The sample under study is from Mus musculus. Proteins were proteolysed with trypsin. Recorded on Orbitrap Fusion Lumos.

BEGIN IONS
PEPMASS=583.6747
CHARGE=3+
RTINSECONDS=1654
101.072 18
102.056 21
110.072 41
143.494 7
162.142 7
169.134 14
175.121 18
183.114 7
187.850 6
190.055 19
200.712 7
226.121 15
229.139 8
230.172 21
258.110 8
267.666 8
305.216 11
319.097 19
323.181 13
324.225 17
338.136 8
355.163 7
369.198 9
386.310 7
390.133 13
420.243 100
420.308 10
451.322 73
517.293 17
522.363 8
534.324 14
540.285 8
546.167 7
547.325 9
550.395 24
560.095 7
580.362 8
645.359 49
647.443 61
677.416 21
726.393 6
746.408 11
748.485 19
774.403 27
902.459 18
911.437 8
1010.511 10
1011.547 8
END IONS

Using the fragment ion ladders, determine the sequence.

In neutral form, the 3+ precursor at m/z 583.6747 has a mass of 1748.002 Da.

We read the y series from the C-terminus, starting from water plus a proton (19.018):
y1 451.322: +432.304 = K(+304.21)
y2 550.395: +99.073 = V
y3 647.443: +97.048 = P
y4 748.485: +101.042 = T
From: last y ion; to: whole peptide (MH+); difference: 1000.52 = an unresolved gap

Here is the b series, read from the N-terminus and starting from a proton (1.007):
b1 420.243: +419.236 = D with the terminal +304.21
b2 517.293: +97.050 = P
b3 645.359: +128.066 = Q
b4 774.403: +129.044 = E
b5 902.459: +128.056 = Q

Between the cleavages of b 902.459 and y 748.485, by the precursor mass: 99.07 = V

Match = (+304.21)-DPQEQVTPVK(+304.21), mass (calc.) = 1747.997 Da.

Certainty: 0.99
What each peak is: b1 at 420.243 | y1 at 451.322 | y3 at 647.443 | b3 at 645.359 | b4 at 774.403 | y2 at 550.395 | immonium E at 102.056 | y4 at 748.485 | immonium Q at 101.072 | b5 at 902.459 | y3^2 at 324.225 | b2 at 517.293 | internal-PQ at 226.121 | whole tag at 305.216 | a4 at 746.408 | internal-QE at 258.110 | internal-PQE at 355.163